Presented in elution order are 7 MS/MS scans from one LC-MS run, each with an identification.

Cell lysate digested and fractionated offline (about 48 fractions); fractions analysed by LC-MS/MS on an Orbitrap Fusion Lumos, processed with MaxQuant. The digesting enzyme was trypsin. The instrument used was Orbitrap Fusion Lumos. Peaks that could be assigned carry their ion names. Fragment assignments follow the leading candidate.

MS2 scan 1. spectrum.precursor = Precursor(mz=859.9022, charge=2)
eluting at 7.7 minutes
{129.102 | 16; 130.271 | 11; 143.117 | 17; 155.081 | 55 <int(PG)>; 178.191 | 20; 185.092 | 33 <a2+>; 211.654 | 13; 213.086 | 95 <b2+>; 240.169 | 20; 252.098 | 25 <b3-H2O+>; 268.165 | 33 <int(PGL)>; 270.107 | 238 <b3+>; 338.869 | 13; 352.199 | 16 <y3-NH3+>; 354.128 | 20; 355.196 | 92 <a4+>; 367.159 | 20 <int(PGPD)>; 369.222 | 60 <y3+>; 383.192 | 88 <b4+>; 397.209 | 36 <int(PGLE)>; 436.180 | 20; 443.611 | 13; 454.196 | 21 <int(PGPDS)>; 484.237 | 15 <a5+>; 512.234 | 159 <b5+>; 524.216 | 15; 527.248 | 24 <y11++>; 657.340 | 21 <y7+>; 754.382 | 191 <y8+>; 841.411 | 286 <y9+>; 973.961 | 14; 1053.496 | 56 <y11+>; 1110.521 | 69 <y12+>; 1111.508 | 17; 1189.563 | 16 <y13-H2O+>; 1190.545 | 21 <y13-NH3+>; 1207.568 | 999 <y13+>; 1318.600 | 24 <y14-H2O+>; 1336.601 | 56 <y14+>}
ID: DPGLEPGPDSPGGSSPPR - almost certain, 99%
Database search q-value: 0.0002
Precursor neutral mass: 1717.790 Da

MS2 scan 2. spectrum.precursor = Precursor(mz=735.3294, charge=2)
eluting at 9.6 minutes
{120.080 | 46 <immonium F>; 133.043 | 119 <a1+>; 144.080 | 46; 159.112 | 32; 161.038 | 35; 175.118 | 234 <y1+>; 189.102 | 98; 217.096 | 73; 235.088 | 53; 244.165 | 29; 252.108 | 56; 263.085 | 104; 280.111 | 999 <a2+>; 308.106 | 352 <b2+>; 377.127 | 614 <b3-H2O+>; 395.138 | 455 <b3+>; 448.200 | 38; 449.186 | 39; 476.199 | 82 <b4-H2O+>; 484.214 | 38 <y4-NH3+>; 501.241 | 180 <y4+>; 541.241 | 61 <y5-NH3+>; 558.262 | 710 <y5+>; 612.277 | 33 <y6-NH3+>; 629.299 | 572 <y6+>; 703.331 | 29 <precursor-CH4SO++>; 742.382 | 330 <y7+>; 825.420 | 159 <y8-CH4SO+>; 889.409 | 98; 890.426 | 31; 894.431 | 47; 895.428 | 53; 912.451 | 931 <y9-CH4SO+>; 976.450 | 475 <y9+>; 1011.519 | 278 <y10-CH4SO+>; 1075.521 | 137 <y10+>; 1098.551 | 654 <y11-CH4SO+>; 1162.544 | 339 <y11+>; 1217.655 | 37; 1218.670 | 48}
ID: C(cam)FSVSM(ox)LAGPNDR - almost certain, 99%
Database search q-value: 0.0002
Precursor neutral mass: 1468.644 Da

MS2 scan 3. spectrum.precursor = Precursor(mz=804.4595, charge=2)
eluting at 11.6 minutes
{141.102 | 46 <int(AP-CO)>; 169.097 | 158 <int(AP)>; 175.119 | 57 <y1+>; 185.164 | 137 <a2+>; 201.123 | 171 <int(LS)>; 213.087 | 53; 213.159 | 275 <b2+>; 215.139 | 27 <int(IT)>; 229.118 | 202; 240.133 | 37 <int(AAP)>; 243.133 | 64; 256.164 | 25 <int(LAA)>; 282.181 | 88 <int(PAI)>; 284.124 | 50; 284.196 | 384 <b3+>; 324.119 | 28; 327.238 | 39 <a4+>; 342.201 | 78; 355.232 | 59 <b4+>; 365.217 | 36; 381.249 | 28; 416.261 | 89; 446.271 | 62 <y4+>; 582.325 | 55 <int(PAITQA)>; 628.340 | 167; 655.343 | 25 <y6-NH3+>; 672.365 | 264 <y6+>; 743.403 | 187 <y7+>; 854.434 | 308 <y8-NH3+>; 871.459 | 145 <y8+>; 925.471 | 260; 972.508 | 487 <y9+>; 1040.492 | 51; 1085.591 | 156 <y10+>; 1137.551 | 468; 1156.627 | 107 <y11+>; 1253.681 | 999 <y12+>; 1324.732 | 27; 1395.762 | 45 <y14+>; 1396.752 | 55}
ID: VLAAPAITQAPEALSR - almost certain, 99%
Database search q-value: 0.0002
Precursor neutral mass: 1606.904 Da

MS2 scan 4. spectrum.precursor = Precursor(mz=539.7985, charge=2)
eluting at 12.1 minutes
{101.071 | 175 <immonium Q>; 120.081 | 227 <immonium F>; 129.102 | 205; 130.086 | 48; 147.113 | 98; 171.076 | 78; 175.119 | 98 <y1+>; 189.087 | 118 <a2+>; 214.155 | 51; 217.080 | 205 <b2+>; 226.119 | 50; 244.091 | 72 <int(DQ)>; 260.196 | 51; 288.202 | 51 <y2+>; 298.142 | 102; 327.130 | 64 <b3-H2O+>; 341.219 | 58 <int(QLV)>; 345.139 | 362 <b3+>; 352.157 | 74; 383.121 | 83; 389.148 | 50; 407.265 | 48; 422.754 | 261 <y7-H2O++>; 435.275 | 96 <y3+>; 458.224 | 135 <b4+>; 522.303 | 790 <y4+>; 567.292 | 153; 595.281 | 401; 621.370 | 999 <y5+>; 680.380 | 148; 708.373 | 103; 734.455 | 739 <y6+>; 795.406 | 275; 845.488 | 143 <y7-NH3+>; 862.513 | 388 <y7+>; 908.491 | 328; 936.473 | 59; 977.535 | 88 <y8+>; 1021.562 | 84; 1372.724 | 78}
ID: TDQLVSFLR - almost certain, 99%
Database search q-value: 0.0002
Precursor neutral mass: 1077.582 Da

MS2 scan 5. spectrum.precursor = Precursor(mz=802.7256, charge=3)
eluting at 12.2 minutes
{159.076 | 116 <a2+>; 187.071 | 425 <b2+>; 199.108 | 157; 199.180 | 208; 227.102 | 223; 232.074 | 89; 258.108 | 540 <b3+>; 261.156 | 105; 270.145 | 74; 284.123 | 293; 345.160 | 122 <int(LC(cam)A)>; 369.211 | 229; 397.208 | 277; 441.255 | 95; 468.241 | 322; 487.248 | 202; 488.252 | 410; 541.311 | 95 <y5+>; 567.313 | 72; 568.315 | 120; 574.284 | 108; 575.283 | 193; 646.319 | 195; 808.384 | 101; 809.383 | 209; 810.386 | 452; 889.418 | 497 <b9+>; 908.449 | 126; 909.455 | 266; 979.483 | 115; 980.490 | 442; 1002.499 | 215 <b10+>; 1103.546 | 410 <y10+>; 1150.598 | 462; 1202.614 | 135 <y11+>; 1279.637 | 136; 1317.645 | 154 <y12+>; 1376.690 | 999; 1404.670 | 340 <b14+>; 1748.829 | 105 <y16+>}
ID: GEALSSLC(cam)ALSDVTISTC(cam)HVSAK - highly likely, 90%
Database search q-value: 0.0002
Precursor neutral mass: 2405.155 Da

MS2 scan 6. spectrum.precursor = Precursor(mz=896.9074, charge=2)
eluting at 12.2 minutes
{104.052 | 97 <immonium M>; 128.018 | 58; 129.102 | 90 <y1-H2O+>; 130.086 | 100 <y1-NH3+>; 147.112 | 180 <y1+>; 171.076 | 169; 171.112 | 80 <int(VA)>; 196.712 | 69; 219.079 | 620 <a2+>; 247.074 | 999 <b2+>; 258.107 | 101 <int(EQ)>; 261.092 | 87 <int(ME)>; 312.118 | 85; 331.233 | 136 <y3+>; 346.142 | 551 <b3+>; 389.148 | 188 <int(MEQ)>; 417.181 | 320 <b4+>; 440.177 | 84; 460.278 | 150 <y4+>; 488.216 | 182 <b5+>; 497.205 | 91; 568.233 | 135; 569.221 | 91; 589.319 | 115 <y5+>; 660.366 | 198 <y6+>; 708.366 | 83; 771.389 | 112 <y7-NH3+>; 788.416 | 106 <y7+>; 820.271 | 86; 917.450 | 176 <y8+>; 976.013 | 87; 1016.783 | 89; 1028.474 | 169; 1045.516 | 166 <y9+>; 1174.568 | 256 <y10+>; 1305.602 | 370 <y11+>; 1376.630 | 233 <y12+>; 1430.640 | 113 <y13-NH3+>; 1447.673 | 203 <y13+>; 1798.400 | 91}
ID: DMVAAMEQEQAEEALK - almost certain, 99%
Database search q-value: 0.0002
Precursor neutral mass: 1791.800 Da

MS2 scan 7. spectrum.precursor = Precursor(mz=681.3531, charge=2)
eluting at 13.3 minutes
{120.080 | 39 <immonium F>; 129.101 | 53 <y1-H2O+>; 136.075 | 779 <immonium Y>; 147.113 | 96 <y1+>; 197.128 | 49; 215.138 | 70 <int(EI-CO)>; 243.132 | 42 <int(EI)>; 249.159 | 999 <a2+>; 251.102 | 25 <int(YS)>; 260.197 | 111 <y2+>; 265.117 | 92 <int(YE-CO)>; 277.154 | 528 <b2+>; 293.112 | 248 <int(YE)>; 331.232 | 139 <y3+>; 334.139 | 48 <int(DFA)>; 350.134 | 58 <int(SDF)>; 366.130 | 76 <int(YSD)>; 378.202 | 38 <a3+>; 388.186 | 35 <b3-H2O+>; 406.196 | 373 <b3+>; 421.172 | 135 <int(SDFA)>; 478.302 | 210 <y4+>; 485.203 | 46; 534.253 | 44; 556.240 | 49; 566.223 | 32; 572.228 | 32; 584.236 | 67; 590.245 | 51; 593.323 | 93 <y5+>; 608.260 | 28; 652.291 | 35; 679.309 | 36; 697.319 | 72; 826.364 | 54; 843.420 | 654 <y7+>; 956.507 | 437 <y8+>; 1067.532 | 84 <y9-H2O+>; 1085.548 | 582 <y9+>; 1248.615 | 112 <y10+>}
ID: IYEIYSDFALK - almost certain, 99%
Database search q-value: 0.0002
Precursor neutral mass: 1360.692 Da